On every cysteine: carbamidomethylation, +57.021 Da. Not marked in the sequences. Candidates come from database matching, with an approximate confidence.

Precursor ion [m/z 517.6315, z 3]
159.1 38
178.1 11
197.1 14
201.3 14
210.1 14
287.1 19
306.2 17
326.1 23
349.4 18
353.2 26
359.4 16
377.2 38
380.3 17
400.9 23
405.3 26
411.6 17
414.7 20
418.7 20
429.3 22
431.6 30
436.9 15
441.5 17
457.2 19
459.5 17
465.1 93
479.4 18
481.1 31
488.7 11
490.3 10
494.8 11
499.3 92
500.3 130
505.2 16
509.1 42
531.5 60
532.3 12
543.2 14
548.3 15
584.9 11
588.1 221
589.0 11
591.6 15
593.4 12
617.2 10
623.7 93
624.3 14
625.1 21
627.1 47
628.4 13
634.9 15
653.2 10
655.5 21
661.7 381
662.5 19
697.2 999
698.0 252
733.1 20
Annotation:
531.5: y9^2+
588.1: y10^2+
661.7: y11^2+
697.2: y12^2+
465.1: y12^3+
159.1: b2
377.2: b4
499.3: y4-H2O
500.3: y4-NH3
Plausible peptides:
- SAAFLNLIGFVSRR: strong, 90%
Modified residues: none
Error: -0.1 ppm
Matched intensity: 64%
From protein: Biliverdin reductase A (Blvra, P46844)
Position in protein: 32-45
Organism: Rattus norvegicus
Precursor neutral mass: 1549.873 Da

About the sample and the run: Organism: Rattus norvegicus. Sample details: strain: Brown Norway; material: retina; health: ocular hypertension; treatment: hypertonic saline episcleral vein injection; time: 3 weeks after ocular hypertension. For digestion, trypsin was used. Acquisition was done on LTQ Orbitrap Velos. Fragment m/z values are accurate only to about 0.5.